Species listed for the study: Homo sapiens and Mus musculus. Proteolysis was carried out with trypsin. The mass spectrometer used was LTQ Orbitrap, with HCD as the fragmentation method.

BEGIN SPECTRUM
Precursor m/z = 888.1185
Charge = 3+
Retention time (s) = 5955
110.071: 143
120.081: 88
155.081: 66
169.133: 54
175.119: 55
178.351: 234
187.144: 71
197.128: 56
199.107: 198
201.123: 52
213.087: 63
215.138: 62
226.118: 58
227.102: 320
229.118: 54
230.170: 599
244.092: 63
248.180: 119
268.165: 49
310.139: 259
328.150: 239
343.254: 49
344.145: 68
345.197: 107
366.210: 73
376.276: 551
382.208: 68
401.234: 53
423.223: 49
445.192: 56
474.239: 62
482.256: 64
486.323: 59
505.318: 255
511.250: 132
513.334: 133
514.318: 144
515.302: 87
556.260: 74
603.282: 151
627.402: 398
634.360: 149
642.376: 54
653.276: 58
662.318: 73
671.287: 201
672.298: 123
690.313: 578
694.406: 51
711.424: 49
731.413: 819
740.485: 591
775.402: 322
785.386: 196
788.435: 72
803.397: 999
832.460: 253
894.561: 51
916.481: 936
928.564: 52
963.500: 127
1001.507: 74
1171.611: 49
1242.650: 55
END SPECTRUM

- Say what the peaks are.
  376.276,y(1)+
505.318,y(2)+
634.360,y(3)+
731.413,y(4)+
366.210,y(4)++
832.460,y(5)+
963.500,y(6)+
482.256,y(6)++
345.197,b(1)+
474.239,b(2)+
603.282,b(3)+
690.313,b(4)+
803.397,b(5)+
916.481,b(6)+
672.298,b(4)-H2O+
785.386,b(5)-H2O+
662.318,a(4)+
775.402,a(5)+
187.144,int. TI-CO
197.128,int. TI-H2O
199.107,int. TP
201.123,int. SL
215.138,int. TI
227.102,int. PE
229.118,int. ID
310.139,int. PET-H2O
328.150,int. PET
344.145,int. IDD
445.192,int. TIDD
556.260,int. PETID
671.287,int. PETIDD
230.170,cleaved tag

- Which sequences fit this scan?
  (tmt)-DEESLIPETIDDLMTPEEK(tmt) (99%)

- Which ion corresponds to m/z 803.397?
  m/z: 803.397 | Ion: b(5)+ | Description: the first 5 residues (DEESL), charge 1+

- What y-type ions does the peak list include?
  y1, y2, y3, y4, y5 and y6.

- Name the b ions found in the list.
  b1, b2, b3, b4, b5 and b6.

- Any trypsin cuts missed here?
  It has none.